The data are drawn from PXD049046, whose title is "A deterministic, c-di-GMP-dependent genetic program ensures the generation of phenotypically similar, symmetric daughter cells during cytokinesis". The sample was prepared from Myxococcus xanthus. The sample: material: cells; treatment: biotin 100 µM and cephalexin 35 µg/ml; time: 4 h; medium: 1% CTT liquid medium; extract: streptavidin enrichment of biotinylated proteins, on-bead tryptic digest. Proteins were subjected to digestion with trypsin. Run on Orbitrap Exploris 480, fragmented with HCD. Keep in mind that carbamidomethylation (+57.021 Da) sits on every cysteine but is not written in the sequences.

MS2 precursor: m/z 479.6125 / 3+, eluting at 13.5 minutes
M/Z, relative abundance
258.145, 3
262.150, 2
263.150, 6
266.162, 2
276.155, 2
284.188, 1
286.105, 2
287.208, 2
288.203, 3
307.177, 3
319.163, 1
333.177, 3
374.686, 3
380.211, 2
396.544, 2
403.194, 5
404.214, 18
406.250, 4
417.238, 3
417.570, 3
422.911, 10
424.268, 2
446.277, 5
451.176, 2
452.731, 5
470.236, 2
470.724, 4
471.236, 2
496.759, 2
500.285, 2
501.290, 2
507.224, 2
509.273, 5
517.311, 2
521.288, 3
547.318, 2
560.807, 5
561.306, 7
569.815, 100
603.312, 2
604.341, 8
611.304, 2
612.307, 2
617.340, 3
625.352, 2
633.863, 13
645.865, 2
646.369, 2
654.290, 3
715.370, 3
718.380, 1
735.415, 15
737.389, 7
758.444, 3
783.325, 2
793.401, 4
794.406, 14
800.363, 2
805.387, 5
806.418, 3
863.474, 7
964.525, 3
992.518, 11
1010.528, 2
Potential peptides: {"GLKPGLRPVDAGEK": "99%"}
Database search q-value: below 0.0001
Source protein: Phosphatidylserine decarboxylase proenzyme (psd, Q1D614)
Protein positions: 70-83
Neutral mass: 1435.816 Da
Peak identities: 569.815 = y11^2+; 404.214 = y4; 633.863 = y12^2+; 422.911 = y12^3+; 561.306 = y11-17^2+; 560.807 = y11-18^2+; 258.145 = y2-18; 521.288 = y10^2+; 333.177 = y3; 646.369 = b13^2+ iso1; 517.311 = b10^2+; 276.155 = y2; 625.352 = y12-17^2+; 645.865 = b13^2+; 424.268 = int PGLR; 380.211 = y11^3+